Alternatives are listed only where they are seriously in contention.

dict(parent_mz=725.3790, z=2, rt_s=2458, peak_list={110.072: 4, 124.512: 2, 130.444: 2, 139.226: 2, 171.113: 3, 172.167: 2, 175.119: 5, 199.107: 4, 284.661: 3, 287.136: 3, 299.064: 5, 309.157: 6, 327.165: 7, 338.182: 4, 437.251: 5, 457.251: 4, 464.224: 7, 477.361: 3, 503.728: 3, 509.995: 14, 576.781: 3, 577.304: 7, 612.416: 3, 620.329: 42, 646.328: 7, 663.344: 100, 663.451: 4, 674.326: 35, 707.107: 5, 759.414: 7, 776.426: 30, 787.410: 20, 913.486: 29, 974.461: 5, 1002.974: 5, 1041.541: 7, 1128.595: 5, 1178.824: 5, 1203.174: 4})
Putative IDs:
- [-17.0265]-QVPTQHIPEVYR (99%)
Molecular formula: C66H100N18O19
Error: +1.5 ppm
Protein: BTB/POZ domain-containing protein KCTD14 (KCTD14, Q9BQ13)
Observed mass: 1448.743 Da
Residues whose order the peaks leave open: Q1-V2, P3-T4, P8-E9
Peak assignments: 663.344 y5, 620.329 y10^2, 674.326 b6, 776.426 y6, 913.486 y7, 787.410 b7, 327.165 PTQ internal, 646.328 y5-NH3, 1041.541 y8, 464.224 PTQH internal, 759.414 y6-NH3, 309.157 PTQ-H2O internal, 437.251 y3, 175.119 y1, 338.182 y2, 110.072 immonium H, 199.107 PT internal, 457.251 y7^2, 171.113 PT-CO internal

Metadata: The sample material stems from Homo sapiens. Fragmentation type: HCD.